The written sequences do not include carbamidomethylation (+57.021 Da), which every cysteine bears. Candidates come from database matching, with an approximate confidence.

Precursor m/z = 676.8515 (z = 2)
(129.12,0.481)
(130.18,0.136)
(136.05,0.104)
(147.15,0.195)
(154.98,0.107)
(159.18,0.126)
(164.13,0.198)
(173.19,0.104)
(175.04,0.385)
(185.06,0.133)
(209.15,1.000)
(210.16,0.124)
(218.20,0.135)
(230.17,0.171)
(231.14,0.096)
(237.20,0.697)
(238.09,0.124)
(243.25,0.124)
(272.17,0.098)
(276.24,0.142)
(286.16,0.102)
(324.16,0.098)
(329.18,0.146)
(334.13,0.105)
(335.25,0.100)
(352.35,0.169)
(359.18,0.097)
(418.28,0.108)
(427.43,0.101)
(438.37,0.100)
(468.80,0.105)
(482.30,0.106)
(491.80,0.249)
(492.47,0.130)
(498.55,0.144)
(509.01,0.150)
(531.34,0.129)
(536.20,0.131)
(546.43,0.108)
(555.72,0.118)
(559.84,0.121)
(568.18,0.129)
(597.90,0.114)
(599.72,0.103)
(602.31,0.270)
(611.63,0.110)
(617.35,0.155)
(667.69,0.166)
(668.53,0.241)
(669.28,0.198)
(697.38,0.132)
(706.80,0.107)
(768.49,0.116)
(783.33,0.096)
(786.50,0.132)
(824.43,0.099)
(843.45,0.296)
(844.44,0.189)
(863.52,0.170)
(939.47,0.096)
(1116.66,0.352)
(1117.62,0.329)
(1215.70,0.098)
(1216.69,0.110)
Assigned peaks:
209.15 → a2
237.20 → b2
129.12 → y1-H2O
1116.66 → y11
843.45 → y9
602.31 → y6
147.15 → y1
844.44 → y9 13C
218.20 → y2
786.50 → y8
159.18 → immonium W
768.49 → y8-H2O
418.28 → y4
482.30 → a4
324.16 → b3
1215.70 → y12
Plausible peptides: {"HVSWGPSPSTVAK": "99%"}
Modified residues: none
Formula: C61H93N17O18
Share of listed intensity explained: 40%
Bonds covered: 9 of 12
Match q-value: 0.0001
Protein match: Acyltransferase papA2 (MSMEI_4611, I7GCT1)
Protein positions: 17-29
Species: Mycolicibacterium smegmatis
Observed mass: 1351.688 Da

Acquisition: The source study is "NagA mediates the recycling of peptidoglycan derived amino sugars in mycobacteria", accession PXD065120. The sample under study is from Mycolicibacterium smegmatis. Sample conditions: material: whole cells; medium: Middlebrook 7H9; time: mid-exponential phase (OD600 0.8); genotype: nagA deletion mutant. Enzyme: trypsin. Instrument = Orbitrap Fusion. Expect fragment mass errors of up to 0.5 m/z.